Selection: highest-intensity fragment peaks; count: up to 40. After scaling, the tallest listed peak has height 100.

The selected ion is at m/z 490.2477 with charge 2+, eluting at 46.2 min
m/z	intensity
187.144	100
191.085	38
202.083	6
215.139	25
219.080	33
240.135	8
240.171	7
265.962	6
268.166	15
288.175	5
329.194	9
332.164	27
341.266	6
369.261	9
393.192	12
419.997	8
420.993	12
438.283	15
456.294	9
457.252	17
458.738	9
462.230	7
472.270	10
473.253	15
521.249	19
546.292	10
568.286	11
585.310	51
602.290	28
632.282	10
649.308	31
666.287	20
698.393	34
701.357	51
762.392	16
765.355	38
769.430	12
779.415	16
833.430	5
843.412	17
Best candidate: TIVGM(+15.99)TADR
Confidence: fairly high
Calculated mass: 978.4804 Da
Organism: Chlorobaculum tepidum
Observed mass: 978.481 Da
Peak annotations:
187.144	100	a(2)
191.085	38	n/a
202.083	6	n/a
215.139	25	b(2)
219.080	33	n/a
240.135	8	n/a
240.171	7	n/a
265.962	6	n/a
268.166	15	n/a
288.175	5	n/a
329.194	9	n/a
332.164	27	n/a
341.266	6	n/a
369.261	9	n/a
393.192	12	n/a
419.997	8	n/a
420.993	12	n/a
438.283	15	n/a
456.294	9	n/a
457.252	17	n/a
458.738	9	n/a
462.230	7	y(4)
472.270	10	n/a
473.253	15	n/a
521.249	19	n/a
546.292	10	n/a
568.286	11	n/a
585.310	51	n/a
602.290	28	y(6)-CH4SO
632.282	10	n/a
649.308	31	n/a
666.287	20	y(6)
698.393	34	n/a
701.357	51	y(7)-CH4SO
762.392	16	n/a
765.355	38	y(7)
769.430	12	n/a
779.415	16	n/a
833.430	5	n/a
843.412	17	n/a
Likely interfering peptide: M(+15.99)AIQQAM(+15.99)R (2+, m/z 490.74): 219.080 [b(2)], 332.164 [b(3)], 393.192 [y(3)], 521.249 [y(4)], 649.308 [y(5)], 762.392 [y(6)], 833.430 [y(7)]

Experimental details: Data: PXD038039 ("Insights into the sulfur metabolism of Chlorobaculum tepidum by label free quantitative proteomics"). Origin (species): Chlorobaculum tepidum TLS. Label-free proteomics of the green sulfur bacterium Chlorobaculum tepidum at different metabolic states: sulfur production (10 h), start (20 h) and end (40 h) of sulfur consumption after incubation. Whole cell lysates and purified extracellular sulfur globules were analysed. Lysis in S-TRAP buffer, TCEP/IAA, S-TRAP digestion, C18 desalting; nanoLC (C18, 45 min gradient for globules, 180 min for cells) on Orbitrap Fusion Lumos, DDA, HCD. Experimental condition: material: whole cell lysate; time: 40 hours post incubation. Proteolysis was carried out with trypsin. Peptides were fragmented with HCD.